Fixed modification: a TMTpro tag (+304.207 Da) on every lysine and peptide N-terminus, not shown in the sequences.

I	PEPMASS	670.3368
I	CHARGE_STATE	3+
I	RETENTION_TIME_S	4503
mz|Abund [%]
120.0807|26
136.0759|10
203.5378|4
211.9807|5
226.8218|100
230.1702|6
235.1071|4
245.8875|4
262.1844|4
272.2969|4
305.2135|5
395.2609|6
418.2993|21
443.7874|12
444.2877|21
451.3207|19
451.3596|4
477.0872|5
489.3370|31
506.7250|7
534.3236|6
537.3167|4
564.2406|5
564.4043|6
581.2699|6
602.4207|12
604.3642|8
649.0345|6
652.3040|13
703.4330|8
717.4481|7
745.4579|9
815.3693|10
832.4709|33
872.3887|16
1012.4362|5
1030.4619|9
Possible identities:
1. IAIDDFGTGYANYER | near certain
Modifications: only the fixed ones
Formula: C84[13C]7H134N20[15N]2O29
Calculated monoisotopic mass: 2007.9863 Da
Matched intensity: 46%
Bonds covered: 10 of 14
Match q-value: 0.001
Precursor neutral mass: 2007.989 Da
Explained peaks: 832.4709 -> b5; 489.3370 -> b2; 120.0807 -> immonium F; 418.2993 -> b1; 872.3887 -> y7; 652.3040 -> y5; 602.4207 -> b3; 815.3693 -> y6; 136.0759 -> immonium Y; 1030.4619 -> y9; 717.4481 -> b4; 506.7250 -> y9-H2O++; 581.2699 -> y4; 564.2406 -> y4-NH3; 305.2135 -> cleaved tag; 235.1071 -> internal-YA

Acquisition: Protein digestion was performed with trypsin. Spectra from Orbitrap Fusion Lumos.